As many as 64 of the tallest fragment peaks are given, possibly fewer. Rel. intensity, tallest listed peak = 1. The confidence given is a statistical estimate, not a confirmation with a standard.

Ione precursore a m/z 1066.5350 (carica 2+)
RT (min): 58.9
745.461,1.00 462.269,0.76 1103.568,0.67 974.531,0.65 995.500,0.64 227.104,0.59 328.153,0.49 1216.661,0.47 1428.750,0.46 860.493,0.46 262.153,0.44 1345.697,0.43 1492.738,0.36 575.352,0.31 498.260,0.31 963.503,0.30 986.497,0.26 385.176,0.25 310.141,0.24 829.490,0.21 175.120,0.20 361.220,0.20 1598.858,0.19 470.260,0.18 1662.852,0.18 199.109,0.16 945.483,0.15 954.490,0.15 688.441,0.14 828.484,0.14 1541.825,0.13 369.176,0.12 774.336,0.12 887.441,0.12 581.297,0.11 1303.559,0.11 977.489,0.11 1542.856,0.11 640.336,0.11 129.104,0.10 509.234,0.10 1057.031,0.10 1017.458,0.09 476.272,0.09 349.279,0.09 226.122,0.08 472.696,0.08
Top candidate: AAPETGIM(ox)ELENN(deam)GLITVSR
Confidence: 0.98
Modifications: oxidation on M8 and deamidation on N13 | Formula: C89H150N24O34S | Theoretical neutral mass: 2131.0467 Da | Precursor error: +4.1 ppm | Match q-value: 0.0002 | Organism: Saccharomyces cerevisiae
Fragment ions:
y(1) 175.12
y(2) 262.15
y(3) 361.22
y(4) 462.27
y(5) 575.35
y(6) 688.44
y(7) 745.46
y(8) 860.49
y(9) 974.53
y(10) 1103.57
y(11) 1216.66
y(12) 1345.70
y(13) 1492.74
y(15) 1662.85
y(18)^2 995.50
b(4) 369.18
b(7) 640.34
y(14)-CH4SO 1541.83
y(18)-CH4SO^2 963.50
y(18)-H2O^2 986.50
b(6)-H2O 509.23
int(PE-CO) 199.11
int(PE) 227.10
int(PET-H2O) 310.14
int(PET) 328.15
int(PETG) 385.18
int(PETGI) 498.26

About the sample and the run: Source organism: Saccharomyces cerevisiae. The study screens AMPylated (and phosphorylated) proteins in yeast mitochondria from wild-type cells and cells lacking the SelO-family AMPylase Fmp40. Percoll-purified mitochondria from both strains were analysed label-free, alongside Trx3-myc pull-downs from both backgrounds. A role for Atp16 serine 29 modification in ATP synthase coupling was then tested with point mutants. The sample: material: mitochondria; genotype: fmp40 deletion; method: Orbitrap Exploris 480, DDA positive mode. The proteins were cleaved with trypsin. Fragmentation mode: HCD.